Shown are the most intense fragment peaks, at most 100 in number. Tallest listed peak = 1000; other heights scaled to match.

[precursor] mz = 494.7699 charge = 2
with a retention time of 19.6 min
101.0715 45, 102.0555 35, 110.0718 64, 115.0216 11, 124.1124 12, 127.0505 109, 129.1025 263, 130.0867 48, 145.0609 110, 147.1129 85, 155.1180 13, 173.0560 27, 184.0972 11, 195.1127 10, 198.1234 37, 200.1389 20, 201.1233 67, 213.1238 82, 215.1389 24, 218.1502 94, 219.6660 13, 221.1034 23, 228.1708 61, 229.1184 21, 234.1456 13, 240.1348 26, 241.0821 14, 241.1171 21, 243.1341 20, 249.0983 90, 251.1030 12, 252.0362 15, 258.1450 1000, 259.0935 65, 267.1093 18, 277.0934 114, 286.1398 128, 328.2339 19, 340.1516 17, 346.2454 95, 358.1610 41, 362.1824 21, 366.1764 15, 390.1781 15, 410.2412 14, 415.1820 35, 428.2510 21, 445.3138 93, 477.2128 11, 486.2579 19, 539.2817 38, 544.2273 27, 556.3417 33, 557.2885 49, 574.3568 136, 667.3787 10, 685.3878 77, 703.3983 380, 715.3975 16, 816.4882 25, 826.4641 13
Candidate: [Carbamidomethyl]-DLEEVKAK
Chance of being right: 75%
Alternatives: D[Carbamidomethyl]LEEVKAK, probability 15%
Too few site-determining ions to place the modification firmly.
Taxon: Homo sapiens
What each peak is (best match): 258.1450 a(2), 703.3983 y(6), 129.1025 y(1)-H2O, 574.3568 y(5), 286.1398 b(2), 145.0609 a(1), 346.2454 y(3), 218.1502 y(2), 445.3138 y(4), 147.1129 y(1), 685.3878 y(6)-H2O, 201.1233 y(2)-NH3, 259.0935 internal-EE, 228.1708 internal-VK, 130.0867 y(1)-NH3, 358.1610 internal-EEV, 415.1820 b(3), 102.0555 immonium E, 556.3417 y(5)-H2O, 173.0560 b(1), 544.2273 b(4), 816.4882 y(7), 215.1389 internal-LE-CO, 428.2510 internal-EVKA, 229.1184 internal-EV, 200.1389 y(2)-H2O, 243.1341 internal-LE, 486.2579 p-NH3^2, 328.2339 y(3)-H2O, 340.1516 internal-EEV-H2O, 241.0821 internal-EE-H2O

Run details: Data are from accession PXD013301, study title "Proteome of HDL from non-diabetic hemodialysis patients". The sample under study is from Homo sapiens. Conditions of this sample: material: HDL from plasma; clinical group: hemodialysis, non-diabetic. Enzymatic digestion was performed using trypsin. MS instrument: Q Exactive.